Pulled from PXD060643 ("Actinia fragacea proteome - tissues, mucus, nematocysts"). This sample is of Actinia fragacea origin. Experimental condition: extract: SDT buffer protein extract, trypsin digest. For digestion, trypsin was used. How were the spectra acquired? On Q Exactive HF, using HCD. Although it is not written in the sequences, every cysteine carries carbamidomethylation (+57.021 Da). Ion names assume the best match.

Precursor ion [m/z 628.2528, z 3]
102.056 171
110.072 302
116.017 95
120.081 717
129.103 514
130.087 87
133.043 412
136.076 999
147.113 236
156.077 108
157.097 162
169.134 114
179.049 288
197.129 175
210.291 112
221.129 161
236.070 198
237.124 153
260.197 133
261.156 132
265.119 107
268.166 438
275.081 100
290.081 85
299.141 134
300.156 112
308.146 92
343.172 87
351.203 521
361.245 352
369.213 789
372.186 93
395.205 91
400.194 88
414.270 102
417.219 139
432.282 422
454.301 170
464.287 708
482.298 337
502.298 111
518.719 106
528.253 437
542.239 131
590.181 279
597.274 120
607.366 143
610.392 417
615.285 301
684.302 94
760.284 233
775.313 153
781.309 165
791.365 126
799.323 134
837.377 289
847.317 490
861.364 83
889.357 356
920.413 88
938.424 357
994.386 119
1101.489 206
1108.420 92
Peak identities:
- y1, 179.049
- y2, 236.070
- y5, 590.181
- y7, 760.284
- y8, 847.317
- y9, 994.386
- y10, 1108.420
- b3, 343.172
- b4, 400.194
- b5, 528.253
- b6, 615.285
- b6++, 308.146
- b7, 775.313
- b8, 889.357
- b9++, 518.719
- b6-H2O, 597.274
- b6-H2O++, 299.141
- a8, 861.364
- int(GCG), 275.081
- int(SGLH), 395.205
- imm. E, 102.056
- imm. H, 110.072
- imm. F, 120.081
- imm. C(cam), 133.043
Assignment: RGEGQSCNFSGLHGCGC, high
Mods: only the fixed ones; Explained intensity: 36%; Precursor neutral mass: 1881.737 Da; Termini: one end was not made by the enzyme; Order not shown by the fragments: R1-E3, G11-L12, H13-C15